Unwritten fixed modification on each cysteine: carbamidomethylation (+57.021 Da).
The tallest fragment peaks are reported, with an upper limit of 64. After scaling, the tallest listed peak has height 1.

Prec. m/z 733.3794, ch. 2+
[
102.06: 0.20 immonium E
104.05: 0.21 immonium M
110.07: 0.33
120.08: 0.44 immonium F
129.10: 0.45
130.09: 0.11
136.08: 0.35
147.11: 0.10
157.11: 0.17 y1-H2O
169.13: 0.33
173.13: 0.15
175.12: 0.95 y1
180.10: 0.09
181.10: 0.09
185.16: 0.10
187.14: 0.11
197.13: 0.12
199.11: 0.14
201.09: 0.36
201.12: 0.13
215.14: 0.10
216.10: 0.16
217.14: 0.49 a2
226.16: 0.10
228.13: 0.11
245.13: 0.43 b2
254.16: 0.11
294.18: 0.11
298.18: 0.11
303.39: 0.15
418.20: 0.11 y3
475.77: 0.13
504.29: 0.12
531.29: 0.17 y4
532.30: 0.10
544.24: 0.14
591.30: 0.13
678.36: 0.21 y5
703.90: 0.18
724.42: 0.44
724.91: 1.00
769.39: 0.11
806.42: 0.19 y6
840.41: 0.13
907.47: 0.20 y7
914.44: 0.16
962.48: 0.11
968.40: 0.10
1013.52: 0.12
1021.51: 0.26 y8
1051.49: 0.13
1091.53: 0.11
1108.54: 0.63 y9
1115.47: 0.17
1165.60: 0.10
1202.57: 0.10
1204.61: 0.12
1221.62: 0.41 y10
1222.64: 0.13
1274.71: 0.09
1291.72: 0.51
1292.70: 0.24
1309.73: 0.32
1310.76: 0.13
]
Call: LMLSNTQFIENR
Confidence: very high
Close rivals: nothing close
PTMs: none | Molecular formula: C63H104N18O20S | Mass error: +3.2 ppm | Share of listed intensity explained: 36% | Bonds covered: 9 of 11 | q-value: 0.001 | Peptide ends: one end was not made by the enzyme | Order not fixed by the main ion series: L1-M2, E10-N11

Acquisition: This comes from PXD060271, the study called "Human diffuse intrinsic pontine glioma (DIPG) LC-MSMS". The specimen is from Homo sapiens. The sample was digested using trypsin. Data were collected with HCD fragmentation on Q Exactive HF.